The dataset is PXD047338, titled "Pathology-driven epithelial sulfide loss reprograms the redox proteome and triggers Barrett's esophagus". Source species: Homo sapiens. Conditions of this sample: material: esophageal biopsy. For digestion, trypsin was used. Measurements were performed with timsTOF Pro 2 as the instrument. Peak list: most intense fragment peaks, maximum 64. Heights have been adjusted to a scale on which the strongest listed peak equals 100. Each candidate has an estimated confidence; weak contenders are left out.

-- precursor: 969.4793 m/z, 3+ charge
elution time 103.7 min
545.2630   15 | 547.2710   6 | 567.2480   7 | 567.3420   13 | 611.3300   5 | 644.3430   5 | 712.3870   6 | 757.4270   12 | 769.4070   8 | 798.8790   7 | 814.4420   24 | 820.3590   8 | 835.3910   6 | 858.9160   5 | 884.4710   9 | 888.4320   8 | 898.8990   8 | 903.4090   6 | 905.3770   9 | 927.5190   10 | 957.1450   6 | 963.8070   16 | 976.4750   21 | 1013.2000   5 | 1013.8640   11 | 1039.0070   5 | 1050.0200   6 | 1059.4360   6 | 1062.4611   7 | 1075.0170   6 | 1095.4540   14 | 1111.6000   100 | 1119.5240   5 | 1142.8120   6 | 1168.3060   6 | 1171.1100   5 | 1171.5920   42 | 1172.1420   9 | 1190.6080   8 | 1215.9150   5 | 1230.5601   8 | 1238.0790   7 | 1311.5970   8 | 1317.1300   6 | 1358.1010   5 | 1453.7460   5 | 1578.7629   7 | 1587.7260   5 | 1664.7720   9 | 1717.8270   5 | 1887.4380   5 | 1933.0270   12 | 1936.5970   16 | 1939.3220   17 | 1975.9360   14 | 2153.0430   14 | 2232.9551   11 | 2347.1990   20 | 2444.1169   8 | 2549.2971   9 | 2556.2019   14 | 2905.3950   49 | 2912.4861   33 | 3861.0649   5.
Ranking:
  SYVSEPELATLSGDM[Oxidation]AQPSLGLVGPESR | 90%
Mods: oxidation on M15
Backbone bonds with an ion: 9 of 27
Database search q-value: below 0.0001
From protein: Pleckstrin homology domain-containing family A member 7 (PLEKHA7, Q6IQ23)
Protein positions: 983-1010
Neutral mass: 2905.416 Da
Identified fragments:
545.2630   15 [y5] | 547.2710   6 [unassigned] | 567.2480   7 [unassigned] | 567.3420   13 [unassigned] | 611.3300   5 [y12-H2O++] | 644.3430   5 [y6] | 712.3870   6 [unassigned] | 757.4270   12 [y7] | 769.4070   8 [unassigned] | 798.8790   7 [unassigned] | 814.4420   24 [y8] | 820.3590   8 [unassigned] | 835.3910   6 [unassigned] | 858.9160   5 [y17++] | 884.4710   9 [unassigned] | 888.4320   8 [unassigned] | 898.8990   8 [unassigned] | 903.4090   6 [unassigned] | 905.3770   9 [unassigned] | 927.5190   10 [y9] | 957.1450   6 [unassigned] | 963.8070   16 [precursor-NH3+++] | 976.4750   21 [b9] | 1013.2000   5 [unassigned] | 1013.8640   11 [unassigned] | 1039.0070   5 [unassigned] | 1050.0200   6 [unassigned] | 1059.4360   6 [unassigned] | 1062.4611   7 [unassigned] | 1075.0170   6 [unassigned] | 1095.4540   14 [unassigned] | 1111.6000   100 [y11] | 1119.5240   5 [unassigned] | 1142.8120   6 [unassigned] | 1168.3060   6 [unassigned] | 1171.1100   5 [y23++] | 1171.5920   42 [unassigned] | 1172.1420   9 [unassigned] | 1190.6080   8 [b11] | 1215.9150   5 [unassigned] | 1230.5601   8 [unassigned] | 1238.0790   7 [unassigned] | 1311.5970   8 [unassigned] | 1317.1300   6 [unassigned] | 1358.1010   5 [unassigned] | 1453.7460   5 [unassigned] | 1578.7629   7 [unassigned] | 1587.7260   5 [unassigned] | 1664.7720   9 [unassigned] | 1717.8270   5 [unassigned] | 1887.4380   5 [unassigned] | 1933.0270   12 [unassigned] | 1936.5970   16 [unassigned] | 1939.3220   17 [unassigned] | 1975.9360   14 [unassigned] | 2153.0430   14 [unassigned] | 2232.9551   11 [unassigned] | 2347.1990   20 [unassigned] | 2444.1169   8 [unassigned] | 2549.2971   9 [unassigned] | 2556.2019   14 [unassigned] | 2905.3950   49 [unassigned] | 2912.4861   33 [unassigned] | 3861.0649   5 [unassigned].